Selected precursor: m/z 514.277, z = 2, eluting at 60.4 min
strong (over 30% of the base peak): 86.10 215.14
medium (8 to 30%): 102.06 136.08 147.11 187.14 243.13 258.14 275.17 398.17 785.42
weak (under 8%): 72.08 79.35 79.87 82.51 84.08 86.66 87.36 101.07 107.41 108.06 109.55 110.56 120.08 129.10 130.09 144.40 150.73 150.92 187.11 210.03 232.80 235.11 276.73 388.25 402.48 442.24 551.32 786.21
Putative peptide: LESFYIQK
Posterior probability: 0.99
Other possibilities: none
Elemental formula: C49H74N10O14
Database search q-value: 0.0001
Assigned peaks:
immonium K-NH3: 84.08
immonium L/I: 86.10
immonium Q: 101.07
immonium E: 102.06
immonium F: 120.08
y1-H2O: 129.10
y1-NH3: 130.09
immonium Y: 136.08
y1: 147.11
a2: 215.14
SF internal: 235.11
b2: 243.13
y2-NH3: 258.14
y2: 275.17
y3: 388.25
SFY internal: 398.17
y4: 551.32
y6: 785.42

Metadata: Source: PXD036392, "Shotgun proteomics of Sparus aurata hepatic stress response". Organism of origin: Sparus aurata. Conditions of this sample: material: liver; trial: hypoxia; time: 48 h. Peptides were generated by digestion with trypsin. The spectra were recorded on Q Exactive.